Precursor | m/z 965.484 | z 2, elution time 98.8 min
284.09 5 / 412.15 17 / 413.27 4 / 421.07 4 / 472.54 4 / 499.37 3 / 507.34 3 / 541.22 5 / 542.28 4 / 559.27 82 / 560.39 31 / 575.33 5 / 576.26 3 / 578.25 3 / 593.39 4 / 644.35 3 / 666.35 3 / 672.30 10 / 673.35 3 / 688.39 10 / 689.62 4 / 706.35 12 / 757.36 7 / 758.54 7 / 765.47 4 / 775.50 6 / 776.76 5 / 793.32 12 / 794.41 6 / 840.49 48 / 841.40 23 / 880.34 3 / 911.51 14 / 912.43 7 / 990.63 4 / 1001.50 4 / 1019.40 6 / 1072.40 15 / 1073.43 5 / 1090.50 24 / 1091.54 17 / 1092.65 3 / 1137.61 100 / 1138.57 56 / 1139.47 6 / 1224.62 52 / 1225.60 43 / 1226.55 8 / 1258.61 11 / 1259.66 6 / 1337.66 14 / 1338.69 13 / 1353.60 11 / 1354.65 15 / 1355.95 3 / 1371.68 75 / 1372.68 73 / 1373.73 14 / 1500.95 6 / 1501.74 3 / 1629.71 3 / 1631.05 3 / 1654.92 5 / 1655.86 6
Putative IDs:
1. TAQEYLSPEAPALPWKE | 99%
Molecular formula: C89H132N20O28; Matched intensity: 88%; Backbone bonds with an ion: 9 of 16; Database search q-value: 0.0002; Protein: Saccharopine dehydrogenase [NADP(+), L-glutamate-forming] (lys9, O59711); Organism: Schizosaccharomyces pombe; Residues whose order the peaks leave open: T1-Q3, E4-Y5, P8-E9, P11-A12, P14-W15, K16-E17
Matched peaks:
* 284.09 = b3-NH3
* 412.15 = b4-H2O
* 541.22 = y4-H2O
* 559.27 = y4
* 560.39 = y4 isotope
* 575.33 = b5-H2O
* 593.39 = b5
* 672.30 = y5
* 673.35 = y5 isotope
* 688.39 = b6-H2O
* 706.35 = b6
* 765.47 = a7
* 775.50 = b7-H2O
* 793.32 = b7
* 794.41 = b7 isotope
* 840.49 = y7
* 841.40 = y7 isotope
* 911.51 = y8
* 912.43 = y8 isotope
* 1001.50 = b9-H2O
* 1019.40 = b9
* 1072.40 = b10-H2O
* 1090.50 = b10
* 1091.54 = b10 isotope
* 1137.61 = y10
* 1138.57 = y10 isotope
* 1224.62 = y11
* 1225.60 = y11 isotope
* 1258.61 = b12
* 1259.66 = b12 isotope
* 1337.66 = y12
* 1338.69 = y12 isotope
* 1353.60 = b13-H2O
* 1354.65 = b13-NH3
* 1371.68 = b13
* 1372.68 = b13 isotope
* 1629.71 = y14
* 1654.92 = b15
* 1655.86 = b15 isotope

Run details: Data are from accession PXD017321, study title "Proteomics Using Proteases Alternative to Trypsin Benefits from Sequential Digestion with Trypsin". The sample was sourced from Schizosaccharomyces pombe OY26. Experimental condition: strain: oy26; material: whole cell lysate; extract: in-gel digest with GluC. Protease for the digest: Glu-C. Spectra were recorded on LTQ Orbitrap Elite using CID fragmentation. MS2 resolution: low (0.5 m/z tolerance).